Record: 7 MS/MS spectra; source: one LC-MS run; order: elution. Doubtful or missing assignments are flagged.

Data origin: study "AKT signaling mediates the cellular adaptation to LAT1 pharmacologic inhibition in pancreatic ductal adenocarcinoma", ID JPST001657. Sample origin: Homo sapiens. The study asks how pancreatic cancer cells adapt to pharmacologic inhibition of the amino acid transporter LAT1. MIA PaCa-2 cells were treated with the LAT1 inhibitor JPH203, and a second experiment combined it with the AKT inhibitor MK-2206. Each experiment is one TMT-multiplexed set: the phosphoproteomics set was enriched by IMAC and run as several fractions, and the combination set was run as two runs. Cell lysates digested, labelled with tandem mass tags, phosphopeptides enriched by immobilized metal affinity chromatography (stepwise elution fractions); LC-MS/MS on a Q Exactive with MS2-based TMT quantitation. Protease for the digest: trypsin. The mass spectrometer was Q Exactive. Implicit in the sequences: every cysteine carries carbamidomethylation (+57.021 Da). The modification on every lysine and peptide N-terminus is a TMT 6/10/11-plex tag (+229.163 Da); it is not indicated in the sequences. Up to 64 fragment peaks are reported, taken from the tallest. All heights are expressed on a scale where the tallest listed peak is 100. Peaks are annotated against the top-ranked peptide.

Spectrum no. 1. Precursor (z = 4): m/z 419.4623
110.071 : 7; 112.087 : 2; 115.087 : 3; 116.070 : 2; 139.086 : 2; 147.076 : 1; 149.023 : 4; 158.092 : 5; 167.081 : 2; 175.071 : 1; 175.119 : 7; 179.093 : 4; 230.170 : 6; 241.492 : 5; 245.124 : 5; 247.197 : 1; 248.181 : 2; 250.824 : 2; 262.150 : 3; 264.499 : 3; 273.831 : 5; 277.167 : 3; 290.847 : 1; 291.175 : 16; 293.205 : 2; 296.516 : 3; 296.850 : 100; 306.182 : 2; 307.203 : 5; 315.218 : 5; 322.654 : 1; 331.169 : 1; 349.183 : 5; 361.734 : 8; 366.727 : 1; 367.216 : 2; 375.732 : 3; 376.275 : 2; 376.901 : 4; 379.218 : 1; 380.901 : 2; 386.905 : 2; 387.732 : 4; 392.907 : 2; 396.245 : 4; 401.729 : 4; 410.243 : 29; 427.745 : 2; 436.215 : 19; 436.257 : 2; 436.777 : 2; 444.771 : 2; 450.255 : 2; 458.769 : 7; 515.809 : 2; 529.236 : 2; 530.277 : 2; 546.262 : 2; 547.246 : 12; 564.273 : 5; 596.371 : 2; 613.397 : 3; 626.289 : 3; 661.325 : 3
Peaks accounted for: 175.119: y1+; 262.150: y2+; 349.183: y3+; 436.215: y4+; 564.273: y5+; 661.325: y6+; 331.169: y6++; 613.397: b3+; 307.203: b3++; 375.732: b4++; 250.824: b4+++; 158.092: y1-NH3+; 245.124: y2-NH3+; 546.262: y5-H2O+; 547.246: y5-NH3+; 322.654: y6-NH3++; 596.371: b3-NH3+; 366.727: b4-H2O++; 367.216: b4-NH3++; 410.243: b5-H3PO4++; 458.769: b6-H3PO4++; 110.071: imm H; 112.087: imm R-NH3; 230.170: whole tag
Possible peptides: {"RLNHS(ph)PPQSSSR": "confident, 99%"}
Elemental formula: C63[13C]4H113N23[15N]O24P
Precursor mass error: -0.0 ppm
Backbone bonds with an ion: 8 of 11
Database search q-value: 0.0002

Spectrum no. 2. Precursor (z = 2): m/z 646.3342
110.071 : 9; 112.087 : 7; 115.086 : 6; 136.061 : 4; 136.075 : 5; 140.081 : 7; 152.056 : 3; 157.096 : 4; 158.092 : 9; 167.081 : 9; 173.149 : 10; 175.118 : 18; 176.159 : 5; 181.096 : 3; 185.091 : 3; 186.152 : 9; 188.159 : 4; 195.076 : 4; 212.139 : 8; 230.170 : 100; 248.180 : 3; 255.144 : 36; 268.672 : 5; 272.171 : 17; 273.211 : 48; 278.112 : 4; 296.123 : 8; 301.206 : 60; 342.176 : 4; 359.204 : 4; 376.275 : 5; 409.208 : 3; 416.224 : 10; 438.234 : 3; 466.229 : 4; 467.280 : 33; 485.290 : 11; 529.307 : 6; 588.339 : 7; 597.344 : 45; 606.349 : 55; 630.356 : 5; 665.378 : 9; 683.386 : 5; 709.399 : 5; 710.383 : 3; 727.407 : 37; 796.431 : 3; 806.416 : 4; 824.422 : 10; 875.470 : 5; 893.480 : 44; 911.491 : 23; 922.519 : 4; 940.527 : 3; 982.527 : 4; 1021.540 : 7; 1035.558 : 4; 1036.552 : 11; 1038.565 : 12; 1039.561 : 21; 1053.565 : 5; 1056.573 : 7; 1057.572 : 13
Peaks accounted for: 175.118: y1+; 272.171: y2+; 359.204: y3+; 416.224: y4+; 529.307: y5+; 630.356: y6+; 727.407: y7+; 301.206: b1+; 158.092: y1-NH3+; 255.144: y2-NH3+; 342.176: y3-NH3+; 709.399: y7-H2O+; 710.383: y7-NH3+; 796.431: y8-H3PO4+; 893.480: y9-H3PO4+; 467.280: b3-H3PO4+; 665.378: b5-H3PO4+; 922.519: b8-H3PO4+; 273.211: a1+; 597.344: precursor-H3PO4++; 157.096: int. SP-CO; 167.081: int. SP-H2O; 185.091: int. SP; 112.087: imm R-NH3; 230.170: whole tag
Possible peptides: {"APS(ph)PTLGSPR": "confident, 99%"}
Elemental formula: C50[13C]4H92N14[15N]O19P
Precursor mass error: +0.2 ppm
Backbone bonds with an ion: 8 of 9
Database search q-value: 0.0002

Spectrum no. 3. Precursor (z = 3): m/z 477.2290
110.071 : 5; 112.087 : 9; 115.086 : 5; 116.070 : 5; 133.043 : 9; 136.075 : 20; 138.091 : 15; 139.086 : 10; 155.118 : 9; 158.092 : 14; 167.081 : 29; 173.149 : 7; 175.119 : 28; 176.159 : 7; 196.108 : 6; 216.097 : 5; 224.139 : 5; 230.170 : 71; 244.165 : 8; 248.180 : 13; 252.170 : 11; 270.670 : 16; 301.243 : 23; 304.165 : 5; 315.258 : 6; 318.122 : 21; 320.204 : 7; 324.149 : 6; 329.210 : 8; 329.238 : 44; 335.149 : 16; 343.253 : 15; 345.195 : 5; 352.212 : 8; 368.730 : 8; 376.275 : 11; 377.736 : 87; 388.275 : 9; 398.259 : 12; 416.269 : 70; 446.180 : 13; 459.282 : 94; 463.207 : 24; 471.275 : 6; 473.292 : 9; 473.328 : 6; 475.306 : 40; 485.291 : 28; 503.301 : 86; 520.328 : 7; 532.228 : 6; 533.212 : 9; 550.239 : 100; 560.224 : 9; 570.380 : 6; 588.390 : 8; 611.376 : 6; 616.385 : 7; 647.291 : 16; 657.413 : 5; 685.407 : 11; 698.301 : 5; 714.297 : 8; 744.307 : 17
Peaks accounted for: 175.119: y1+; 335.149: y2+; 463.207: y3+; 550.239: y4+; 647.291: y5+; 324.149: y5++; 329.238: b1+; 416.269: b2+; 503.301: b3+; 616.385: b4+; 158.092: y1-NH3+; 318.122: y2-NH3+; 446.180: y3-NH3+; 532.228: y4-H2O+; 533.212: y4-NH3+; 398.259: b2-H2O+; 485.291: b3-H2O+; 685.407: b5-H3PO4+; 301.243: a1+; 388.275: a2+; 475.306: a3+; 588.390: a4+; 216.097: int. SQ; 112.087: imm R-NH3; 133.043: imm C(cam); 230.170: whole tag
Possible peptides: {"VSSLS(ph)PSQCR": "confident, 99%"}
Elemental formula: C52[13C]4H98N16[15N]O22PS
Precursor mass error: +1.2 ppm
Backbone bonds with an ion: 9 of 9
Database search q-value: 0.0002

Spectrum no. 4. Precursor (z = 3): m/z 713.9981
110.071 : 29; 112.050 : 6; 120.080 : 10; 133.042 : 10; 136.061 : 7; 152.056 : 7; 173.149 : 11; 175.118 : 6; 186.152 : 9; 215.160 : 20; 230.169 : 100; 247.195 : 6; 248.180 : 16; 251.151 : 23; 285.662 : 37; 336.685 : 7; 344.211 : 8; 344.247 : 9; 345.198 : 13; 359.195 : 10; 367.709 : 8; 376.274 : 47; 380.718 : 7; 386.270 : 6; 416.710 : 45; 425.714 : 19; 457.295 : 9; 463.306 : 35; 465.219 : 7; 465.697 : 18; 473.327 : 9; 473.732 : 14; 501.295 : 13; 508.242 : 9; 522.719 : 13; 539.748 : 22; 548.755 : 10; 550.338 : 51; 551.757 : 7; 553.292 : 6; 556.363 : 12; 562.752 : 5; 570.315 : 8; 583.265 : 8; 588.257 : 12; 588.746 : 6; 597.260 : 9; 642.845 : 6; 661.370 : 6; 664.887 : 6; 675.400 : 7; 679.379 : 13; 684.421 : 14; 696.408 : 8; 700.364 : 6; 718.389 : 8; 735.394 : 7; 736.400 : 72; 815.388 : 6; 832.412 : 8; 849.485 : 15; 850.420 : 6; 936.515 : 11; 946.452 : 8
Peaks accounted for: 376.274: y1+; 463.306: y2+; 550.338: y3+; 679.379: y4+; 736.400: y5+; 849.485: y6+; 936.515: y7+; 386.270: b1+; 501.295: b2+; 251.151: b2++; 465.697: b5++; 522.719: b6++; 661.370: y4-H2O+; 718.389: y5-H2O+; 570.315: b3-H3PO4+; 285.662: b3-H3PO4++; 359.195: b4-H3PO4++; 832.412: b5-H3PO4+; 416.710: b5-H3PO4++; 946.452: b6-H3PO4+; 473.732: b6-H3PO4++; 597.260: b8-H3PO4++; 120.080: imm F; 133.042: imm C(cam); 230.169: whole tag
Possible peptides: {"RDS(ph)FDNCSLGESSK": "confident, 99%"}
Elemental formula: C79[13C]8H141N22[15N]2O34PS
Precursor mass error: +0.7 ppm
Backbone bonds with an ion: 11 of 13
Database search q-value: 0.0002

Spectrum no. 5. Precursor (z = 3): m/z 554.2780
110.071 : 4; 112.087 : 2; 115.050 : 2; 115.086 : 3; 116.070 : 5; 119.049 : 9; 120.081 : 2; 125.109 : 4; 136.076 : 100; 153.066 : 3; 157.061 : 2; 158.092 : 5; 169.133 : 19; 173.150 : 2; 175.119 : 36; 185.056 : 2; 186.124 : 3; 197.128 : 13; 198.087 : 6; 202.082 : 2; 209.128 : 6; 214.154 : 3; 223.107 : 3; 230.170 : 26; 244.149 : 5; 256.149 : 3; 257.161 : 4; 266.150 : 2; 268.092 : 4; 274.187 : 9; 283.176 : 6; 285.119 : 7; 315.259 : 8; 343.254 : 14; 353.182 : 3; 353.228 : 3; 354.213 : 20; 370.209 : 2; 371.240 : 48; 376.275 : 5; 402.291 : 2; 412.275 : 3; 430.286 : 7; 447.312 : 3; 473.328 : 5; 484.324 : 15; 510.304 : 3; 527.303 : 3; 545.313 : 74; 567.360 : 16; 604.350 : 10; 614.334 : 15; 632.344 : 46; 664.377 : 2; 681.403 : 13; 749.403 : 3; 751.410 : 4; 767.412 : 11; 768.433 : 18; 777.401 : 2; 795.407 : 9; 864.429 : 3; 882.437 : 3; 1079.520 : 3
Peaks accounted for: 175.119: y1+; 274.187: y2+; 371.240: y3+; 186.124: y3++; 484.324: y4+; 343.254: b1+; 430.286: b2+; 545.313: b3+; 632.344: b4+; 795.407: b5+; 882.437: b6+; 158.092: y1-NH3+; 257.161: y2-NH3+; 353.228: y3-H2O+; 354.213: y3-NH3+; 567.360: y5-H3PO4+; 681.403: y6-H3PO4+; 768.433: y7-H3PO4+; 412.275: b2-H2O+; 527.303: b3-H2O+; 614.334: b4-H2O+; 777.401: b5-H2O+; 864.429: b6-H2O+; 1079.520: b8-H3PO4+; 315.259: a1+; 402.291: a2+; 604.350: a4+; 767.412: a5+; 169.133: int. PV-CO; 197.128: int. PV; 202.082: int. SN; 112.087: imm R-NH3; 136.076: imm Y; 230.170: whole tag
Possible peptides: {"LSDSYSNT(ph)LPVR": "confident, 99%"}
Elemental formula: C66[13C]4H115N17[15N]O26P
Precursor mass error: +3.0 ppm
Backbone bonds with an ion: 10 of 11
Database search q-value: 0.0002

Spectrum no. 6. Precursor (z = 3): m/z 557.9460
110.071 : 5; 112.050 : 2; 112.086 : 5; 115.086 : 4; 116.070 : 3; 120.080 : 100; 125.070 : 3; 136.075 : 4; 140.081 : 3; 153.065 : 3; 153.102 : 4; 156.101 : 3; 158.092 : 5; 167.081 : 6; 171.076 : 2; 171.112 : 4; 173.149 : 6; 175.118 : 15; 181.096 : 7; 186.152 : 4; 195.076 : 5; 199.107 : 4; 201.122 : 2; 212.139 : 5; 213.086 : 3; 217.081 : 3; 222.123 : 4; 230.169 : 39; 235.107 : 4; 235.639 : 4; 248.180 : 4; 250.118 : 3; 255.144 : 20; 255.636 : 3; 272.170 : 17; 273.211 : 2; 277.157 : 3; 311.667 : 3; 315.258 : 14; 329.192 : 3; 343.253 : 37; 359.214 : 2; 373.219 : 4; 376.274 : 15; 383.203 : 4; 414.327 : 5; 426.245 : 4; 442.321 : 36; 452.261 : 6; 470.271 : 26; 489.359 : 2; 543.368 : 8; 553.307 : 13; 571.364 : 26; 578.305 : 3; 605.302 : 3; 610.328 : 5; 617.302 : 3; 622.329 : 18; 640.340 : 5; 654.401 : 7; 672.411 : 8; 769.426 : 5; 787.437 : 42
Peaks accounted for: 175.118: y1+; 272.170: y2+; 373.219: y3+; 470.271: y4+; 235.639: y4++; 343.253: b1+; 442.321: b2+; 571.364: b3+; 672.411: b4+; 787.437: b5+; 158.092: y1-NH3+; 255.144: y2-NH3+; 452.261: y4-H2O+; 553.307: y5-H3PO4+; 277.157: y5-H3PO4++; 640.340: y6-H3PO4+; 654.401: b4-H2O+; 769.426: b5-H2O+; 315.258: a1+; 414.327: a2+; 543.368: a3+; 171.112: int. PT-CO; 181.096: int. PT-H2O; 199.107: int. PT; 217.081: int. TD; 235.107: int. FS; 112.086: imm R-NH3; 120.080: imm F; 230.169: whole tag
Possible peptides: {"LVETDFST(ph)PTPR": "confident, 98%"}
Elemental formula: C68[13C]4H116N16[15N]O26P
Precursor mass error: +2.5 ppm
Backbone bonds with an ion: 9 of 11

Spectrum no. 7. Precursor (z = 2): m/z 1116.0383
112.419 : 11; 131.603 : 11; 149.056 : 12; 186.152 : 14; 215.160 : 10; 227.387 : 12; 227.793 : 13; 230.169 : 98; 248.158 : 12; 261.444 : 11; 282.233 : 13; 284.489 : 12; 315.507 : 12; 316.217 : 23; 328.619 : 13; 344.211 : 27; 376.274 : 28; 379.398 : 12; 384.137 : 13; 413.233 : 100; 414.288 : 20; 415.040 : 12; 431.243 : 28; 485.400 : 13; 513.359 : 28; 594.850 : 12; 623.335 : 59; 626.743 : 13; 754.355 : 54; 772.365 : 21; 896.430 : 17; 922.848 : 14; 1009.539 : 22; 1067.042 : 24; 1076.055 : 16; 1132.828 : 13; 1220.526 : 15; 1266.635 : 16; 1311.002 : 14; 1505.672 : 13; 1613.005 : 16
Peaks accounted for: 376.274: y1+; 623.335: y3+; 896.430: y6+; 344.211: b1+; 413.233: b2-H3PO4+; 754.355: b5-H3PO4+; 316.217: a1+; 1067.042: precursor-H3PO4++; 230.169: whole tag
Possible peptides: {"NS(ph)PEDLGLSLTGDSCK": "likely, 70%", "NSPEDLGLS(ph)LTGDSCK": "unlikely, 20%"}
These differ only in where the modification sits.